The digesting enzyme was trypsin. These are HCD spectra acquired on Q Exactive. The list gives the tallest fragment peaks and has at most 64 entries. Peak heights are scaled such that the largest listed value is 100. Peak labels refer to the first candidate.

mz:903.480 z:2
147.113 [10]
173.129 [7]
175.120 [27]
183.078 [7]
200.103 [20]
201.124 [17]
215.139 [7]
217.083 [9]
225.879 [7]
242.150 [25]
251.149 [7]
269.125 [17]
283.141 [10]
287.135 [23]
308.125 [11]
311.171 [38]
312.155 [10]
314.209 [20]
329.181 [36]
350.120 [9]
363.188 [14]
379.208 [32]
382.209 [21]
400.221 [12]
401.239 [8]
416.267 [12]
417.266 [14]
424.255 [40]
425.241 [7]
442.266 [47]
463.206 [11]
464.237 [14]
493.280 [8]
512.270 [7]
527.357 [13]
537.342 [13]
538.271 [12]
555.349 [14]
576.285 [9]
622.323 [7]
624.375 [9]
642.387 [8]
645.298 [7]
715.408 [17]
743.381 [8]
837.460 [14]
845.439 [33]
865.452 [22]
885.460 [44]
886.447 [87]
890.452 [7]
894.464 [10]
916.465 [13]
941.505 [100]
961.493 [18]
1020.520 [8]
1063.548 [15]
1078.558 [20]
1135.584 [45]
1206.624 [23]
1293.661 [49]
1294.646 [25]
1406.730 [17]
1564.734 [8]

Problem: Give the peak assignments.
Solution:
y1 +R: 175.120
y6: 715.408
y8 +PE: 941.505
y9 +H: 1078.558
y10 +G: 1135.584
y11 +A: 1206.624
y12 +S: 1293.661
y13 +L: 1406.730
b2 +AQ: 200.103
b3 +S: 287.135
b4 +L: 400.221
b9: 865.452
b2-NH3: 183.078
b3-H2O: 269.125
b4-H2O: 382.209
a9: 837.460
precursor-H2O^2+: 894.464
int(QSL-H2O): 311.171
int(SLL): 314.209
int(QSL): 329.181
int(SLLS): 401.239
int(QSLL): 442.266

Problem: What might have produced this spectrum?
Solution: AQSLLSAGHPEGEQIIR
P(correct): 0.99

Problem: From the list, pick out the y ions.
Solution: y1, y6, y8, y9, y10, y11, y12 and y13.

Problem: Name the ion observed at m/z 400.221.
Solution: m/z 400.221 is identified as b4, representing the first 4 residues (AQSL), charge 1+.

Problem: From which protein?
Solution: Spectrin beta chain (LOC314251, A6HCB4), residues 1657 to 1673 (shared; other genes: 1).

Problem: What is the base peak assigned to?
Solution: What appears at m/z 941.505 is y8, namely the last 8 residues (PEGEQIIR), charge 1+.